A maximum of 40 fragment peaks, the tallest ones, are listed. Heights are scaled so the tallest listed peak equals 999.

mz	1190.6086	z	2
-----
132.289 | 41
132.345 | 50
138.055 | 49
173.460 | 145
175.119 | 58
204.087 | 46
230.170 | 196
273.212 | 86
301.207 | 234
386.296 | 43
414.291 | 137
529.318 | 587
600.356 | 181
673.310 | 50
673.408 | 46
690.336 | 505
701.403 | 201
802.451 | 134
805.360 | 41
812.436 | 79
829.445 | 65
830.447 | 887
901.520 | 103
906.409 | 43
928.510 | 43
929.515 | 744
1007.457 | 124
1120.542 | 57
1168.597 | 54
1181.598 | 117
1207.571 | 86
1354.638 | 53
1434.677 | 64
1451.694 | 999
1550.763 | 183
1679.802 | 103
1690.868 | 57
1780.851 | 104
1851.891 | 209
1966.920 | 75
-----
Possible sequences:
1. (+229.16)-ALDATEVPFSITTDNLQC(+57.02)R [99%]
Calculated mass: 2379.1943 Da
Explained intensity: 93%
Bonds covered: 15 of 18
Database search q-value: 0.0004
Organism: Homo sapiens
Ions assigned:
y(1)	175.119
cleaved tag	230.170
a(1)	273.212
b(1)	301.207
a(2)	386.296
b(2)	414.291
b(3)	529.318
b(4)	600.356
y(5)-NH3	673.310
a(5)	673.408
y(5)	690.336
b(5)	701.403
a(6)	802.451
y(6)	805.360
b(6)-H2O	812.436
b(6)	830.447
a(7)	901.520
y(7)	906.409
b(7)	929.515
y(8)	1007.457
y(9)	1120.542
parent-H2O²⁺	1181.598
y(10)	1207.571
y(11)	1354.638
y(12)-NH3	1434.677
y(12)	1451.694
y(13)	1550.763
y(14)	1679.802
b(14)	1690.868
y(15)	1780.851
y(16)	1851.891
y(17)	1966.920

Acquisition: The sample originates from Homo sapiens. Protein digestion was performed with trypsin. The spectra come from Orbitrap Fusion, and fragmentation was by HCD.